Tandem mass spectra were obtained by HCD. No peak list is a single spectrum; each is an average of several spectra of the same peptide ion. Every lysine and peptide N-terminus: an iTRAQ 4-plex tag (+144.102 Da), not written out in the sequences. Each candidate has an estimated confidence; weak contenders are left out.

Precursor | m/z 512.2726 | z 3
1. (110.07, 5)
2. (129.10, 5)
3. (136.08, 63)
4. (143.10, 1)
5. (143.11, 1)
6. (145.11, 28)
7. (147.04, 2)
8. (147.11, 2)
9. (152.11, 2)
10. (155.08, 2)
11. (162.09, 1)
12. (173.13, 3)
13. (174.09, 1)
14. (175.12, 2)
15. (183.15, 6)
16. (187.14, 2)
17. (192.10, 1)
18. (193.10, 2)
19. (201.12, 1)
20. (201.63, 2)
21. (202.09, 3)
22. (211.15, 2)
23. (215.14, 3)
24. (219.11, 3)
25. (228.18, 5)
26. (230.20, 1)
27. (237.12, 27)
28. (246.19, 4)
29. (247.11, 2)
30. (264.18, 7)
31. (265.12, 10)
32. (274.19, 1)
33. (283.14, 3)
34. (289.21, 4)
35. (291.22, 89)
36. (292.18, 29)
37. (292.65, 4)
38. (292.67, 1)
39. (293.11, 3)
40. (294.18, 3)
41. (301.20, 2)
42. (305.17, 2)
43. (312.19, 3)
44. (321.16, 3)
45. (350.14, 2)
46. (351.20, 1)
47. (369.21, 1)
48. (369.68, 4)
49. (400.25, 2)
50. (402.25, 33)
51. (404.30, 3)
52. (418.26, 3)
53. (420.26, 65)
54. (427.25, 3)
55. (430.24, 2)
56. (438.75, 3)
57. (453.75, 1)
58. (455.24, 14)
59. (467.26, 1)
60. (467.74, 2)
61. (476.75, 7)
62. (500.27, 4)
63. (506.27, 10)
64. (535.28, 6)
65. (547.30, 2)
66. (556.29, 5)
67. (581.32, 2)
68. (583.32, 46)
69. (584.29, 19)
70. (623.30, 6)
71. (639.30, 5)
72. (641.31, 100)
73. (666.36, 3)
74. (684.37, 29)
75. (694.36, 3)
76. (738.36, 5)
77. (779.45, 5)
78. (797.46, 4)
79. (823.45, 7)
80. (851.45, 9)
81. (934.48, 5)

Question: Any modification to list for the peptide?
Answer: No reportable modification.

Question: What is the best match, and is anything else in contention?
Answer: FYEGPLTYEK (secure, 99%)

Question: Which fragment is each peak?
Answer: y1 +K 291.22, y2 +E 420.26, y3 +Y 583.32, y4 +T 684.37, y5 +L 797.46, b1 +F 292.18, b2 +Y 455.24, b3 +E 584.29, b4 +G 641.31, b5 +P 738.36, b6 +L 851.45, y1-NH3 274.19, y2-H2O 402.25, y2-H2O²⁺ 201.63, y4-H2O 666.36, y5-H2O 779.45, y6-H2O²⁺ 438.75, y7-H2O²⁺ 467.26, b4-H2O 623.30, b7-H2O 934.48, a1 264.18, a2 427.25, a3 556.29, a6 823.45, p-H2O³⁺ 506.27, internal GP 155.08, internal PL-CO 183.15, internal LT-CO 187.14, internal PL 211.15, internal LT 215.14, internal TY-CO 237.12, internal TY-H2O 247.11, internal TY 265.12, internal YE 293.11, internal PLT-H2O 294.18, internal PLT 312.19, internal YEG 350.14, internal GPLT 369.21, immonium Y 136.08, cleaved tag 145.11

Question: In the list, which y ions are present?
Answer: y1, y2, y3, y4 and y5.